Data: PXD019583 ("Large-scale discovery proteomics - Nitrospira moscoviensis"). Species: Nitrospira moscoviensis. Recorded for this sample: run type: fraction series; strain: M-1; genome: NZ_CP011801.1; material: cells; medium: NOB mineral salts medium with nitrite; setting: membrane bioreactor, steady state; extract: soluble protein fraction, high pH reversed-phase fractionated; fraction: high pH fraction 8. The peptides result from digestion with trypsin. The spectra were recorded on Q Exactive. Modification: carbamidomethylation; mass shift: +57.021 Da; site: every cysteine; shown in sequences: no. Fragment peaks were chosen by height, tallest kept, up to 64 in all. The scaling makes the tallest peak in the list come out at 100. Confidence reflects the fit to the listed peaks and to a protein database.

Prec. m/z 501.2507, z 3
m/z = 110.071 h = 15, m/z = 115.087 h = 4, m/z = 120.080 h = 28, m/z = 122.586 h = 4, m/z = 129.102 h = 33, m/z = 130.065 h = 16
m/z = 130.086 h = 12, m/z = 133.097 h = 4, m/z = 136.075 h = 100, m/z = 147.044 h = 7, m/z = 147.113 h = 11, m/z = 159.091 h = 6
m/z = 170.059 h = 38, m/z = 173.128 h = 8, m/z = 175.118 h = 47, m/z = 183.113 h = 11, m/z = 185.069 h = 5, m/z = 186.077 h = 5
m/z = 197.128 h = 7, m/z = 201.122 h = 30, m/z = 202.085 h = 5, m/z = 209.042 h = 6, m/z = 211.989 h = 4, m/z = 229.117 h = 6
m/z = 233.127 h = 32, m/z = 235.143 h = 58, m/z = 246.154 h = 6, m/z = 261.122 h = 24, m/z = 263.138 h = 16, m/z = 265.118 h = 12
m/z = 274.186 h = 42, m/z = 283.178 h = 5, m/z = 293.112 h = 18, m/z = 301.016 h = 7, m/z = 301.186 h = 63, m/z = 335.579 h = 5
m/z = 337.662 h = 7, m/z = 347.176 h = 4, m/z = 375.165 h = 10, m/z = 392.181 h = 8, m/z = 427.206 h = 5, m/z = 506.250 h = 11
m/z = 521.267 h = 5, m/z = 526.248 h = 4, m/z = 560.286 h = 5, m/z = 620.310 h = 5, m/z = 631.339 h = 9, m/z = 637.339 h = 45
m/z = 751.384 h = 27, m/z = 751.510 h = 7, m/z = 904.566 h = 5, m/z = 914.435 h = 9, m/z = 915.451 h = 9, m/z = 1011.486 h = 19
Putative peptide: VYEVPYNPLHDR
Confidence in the match: near certain
Monoisotopic mass: 1500.7361 Da
Precursor error: -3.9 ppm
Share of listed intensity explained: 56%
Cleavages seen: 8 of 11
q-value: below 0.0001
Source protein: Adenosine 5'-phosphosulfate reductase (cysH, A0A0K2G739)
Position in protein: 189-200
Measured neutral mass: 1500.730 Da
Peak labels: 136.075 immonium Y | 235.143 a2 | 175.118 y1 | 637.339 y5 | 233.127 int. PY-CO | 201.122 int. EV-CO | 751.384 y6 | 261.122 int. PY | 1011.486 y8 | 293.112 int. YE | 263.138 b2 | 110.071 immonium H | 265.118 int. YE-CO | 506.250 y8^2+ | 375.165 int. PYN | 914.435 y7 | 392.181 b3 | 197.128 int. VP | 229.117 int. EV | 427.206 y3 | 620.310 y10^2+